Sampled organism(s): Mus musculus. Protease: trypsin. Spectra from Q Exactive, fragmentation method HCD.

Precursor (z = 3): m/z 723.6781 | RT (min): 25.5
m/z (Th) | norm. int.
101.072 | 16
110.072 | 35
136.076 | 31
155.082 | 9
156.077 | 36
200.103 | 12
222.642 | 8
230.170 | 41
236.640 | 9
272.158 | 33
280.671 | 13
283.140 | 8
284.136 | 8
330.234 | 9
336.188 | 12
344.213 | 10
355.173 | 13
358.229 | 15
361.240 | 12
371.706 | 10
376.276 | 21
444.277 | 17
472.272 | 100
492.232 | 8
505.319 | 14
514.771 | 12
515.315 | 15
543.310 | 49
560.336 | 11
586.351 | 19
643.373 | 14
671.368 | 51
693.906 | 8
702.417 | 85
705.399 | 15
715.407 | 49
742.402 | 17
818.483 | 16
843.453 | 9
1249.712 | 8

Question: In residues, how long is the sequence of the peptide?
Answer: Length: 19 residues.

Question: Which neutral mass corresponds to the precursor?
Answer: The neutral mass is 2168.012 Da, from (m/z − 1.00728) × 3.

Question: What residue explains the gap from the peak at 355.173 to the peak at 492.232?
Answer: A difference of 137.059 is observed; it matches histidine (H), residue mass 137.059.

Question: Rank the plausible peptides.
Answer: [TMT6plex]-GGQAQATQGYLEDEHAGAH, probability 0.99

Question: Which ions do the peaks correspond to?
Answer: imm(Q) 101.072 | imm(H) 110.072 | imm(Y) 136.076 | y1 156.077 | int QA 200.103 | intact tag 230.170 | y3 284.136 | b2 344.213 | y4 355.173 | a3 444.277 | b3 472.272 | y5 492.232 | a4 515.315 | b4 543.310 | a5 643.373 | b5 671.368 | b6 742.402 | b7 843.453